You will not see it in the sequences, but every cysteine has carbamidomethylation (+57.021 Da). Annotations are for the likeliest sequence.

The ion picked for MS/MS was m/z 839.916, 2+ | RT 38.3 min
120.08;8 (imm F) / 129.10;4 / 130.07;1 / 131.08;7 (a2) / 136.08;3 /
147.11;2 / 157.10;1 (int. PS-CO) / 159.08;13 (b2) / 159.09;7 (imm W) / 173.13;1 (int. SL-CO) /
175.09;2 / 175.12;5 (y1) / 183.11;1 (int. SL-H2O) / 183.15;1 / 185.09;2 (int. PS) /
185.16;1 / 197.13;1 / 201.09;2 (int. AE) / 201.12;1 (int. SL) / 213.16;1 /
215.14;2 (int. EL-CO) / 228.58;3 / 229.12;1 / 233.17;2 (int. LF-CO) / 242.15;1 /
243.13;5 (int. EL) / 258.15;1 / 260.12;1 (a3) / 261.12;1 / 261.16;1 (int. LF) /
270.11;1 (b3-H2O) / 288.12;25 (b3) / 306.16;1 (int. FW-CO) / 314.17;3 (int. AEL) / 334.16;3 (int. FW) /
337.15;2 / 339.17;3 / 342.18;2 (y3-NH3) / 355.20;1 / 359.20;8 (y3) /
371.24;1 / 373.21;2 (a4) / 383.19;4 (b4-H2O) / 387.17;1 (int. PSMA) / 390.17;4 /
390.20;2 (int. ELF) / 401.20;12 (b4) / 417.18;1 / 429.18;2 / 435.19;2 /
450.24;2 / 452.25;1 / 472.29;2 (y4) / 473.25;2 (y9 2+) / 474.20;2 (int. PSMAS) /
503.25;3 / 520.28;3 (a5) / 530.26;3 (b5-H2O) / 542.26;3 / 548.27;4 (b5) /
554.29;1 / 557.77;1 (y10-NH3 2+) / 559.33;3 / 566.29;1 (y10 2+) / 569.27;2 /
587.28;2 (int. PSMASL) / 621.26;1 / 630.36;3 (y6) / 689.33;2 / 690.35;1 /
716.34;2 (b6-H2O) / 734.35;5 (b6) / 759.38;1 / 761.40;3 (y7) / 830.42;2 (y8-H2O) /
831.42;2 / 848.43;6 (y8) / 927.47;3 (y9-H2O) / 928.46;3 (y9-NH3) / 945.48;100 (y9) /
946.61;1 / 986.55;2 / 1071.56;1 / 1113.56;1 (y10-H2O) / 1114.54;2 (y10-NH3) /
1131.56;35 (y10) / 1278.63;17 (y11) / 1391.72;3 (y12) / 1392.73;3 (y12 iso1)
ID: SAELFWPSMASLPSR (almost certain, 99%)
PTMs: none
Elemental formula: C76H115N19O22S
Theoretical neutral mass: 1677.8185 Da
Intensity explained: 83%
Bonds covered: 11 of 14
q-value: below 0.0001
Species: Homo sapiens
Observed mass: 1677.817 Da
Order not shown by the fragments: S1-A2, A10-S11, P13-S14

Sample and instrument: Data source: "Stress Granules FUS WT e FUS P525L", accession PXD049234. Sample: Homo sapiens. Experimental condition: material: stress granule immunoprecipitate; genotype: FUS wild type; treatment: anti-GFP pull-down (GFP-G3BP1); stress: sodium arsenite 0.5 mM. Protease: trypsin. The instrument in this experiment was Orbitrap Exploris 480; ions were fragmented by HCD.